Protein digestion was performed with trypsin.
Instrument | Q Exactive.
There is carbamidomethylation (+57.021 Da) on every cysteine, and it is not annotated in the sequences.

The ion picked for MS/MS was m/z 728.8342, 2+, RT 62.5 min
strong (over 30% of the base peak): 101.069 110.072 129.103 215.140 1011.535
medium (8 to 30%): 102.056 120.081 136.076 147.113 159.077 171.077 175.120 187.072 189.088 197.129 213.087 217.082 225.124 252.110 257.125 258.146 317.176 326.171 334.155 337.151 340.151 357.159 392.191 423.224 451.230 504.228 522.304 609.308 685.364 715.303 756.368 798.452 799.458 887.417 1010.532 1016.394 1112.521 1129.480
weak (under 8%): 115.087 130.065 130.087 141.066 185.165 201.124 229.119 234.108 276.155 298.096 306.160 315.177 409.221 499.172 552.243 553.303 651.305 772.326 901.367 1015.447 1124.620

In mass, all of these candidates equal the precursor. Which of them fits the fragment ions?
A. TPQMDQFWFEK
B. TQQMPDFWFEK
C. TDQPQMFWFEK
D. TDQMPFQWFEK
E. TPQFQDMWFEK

C, which is TDQPQMFWFEK.

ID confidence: confident
Fragment annotation:
| m/z | ion |
|---|---|
| 147.113 | y1 +K |
| 276.155 | y2 +E |
| 423.224 | y3 +F |
| 609.308 | y4 +W |
| 756.368 | y5 +F |
| 887.417 | y6 +M |
| 1112.521 | y8 +PQ |
| 217.082 | b2 +TD |
| 129.103 | y1-H2O |
| 130.087 | y1-NH3 |
| 258.146 | y2-H2O |
| 552.243 | b5-H2O |
| 189.088 | a2 |
| 102.056 | imm E |
| 120.081 | imm F |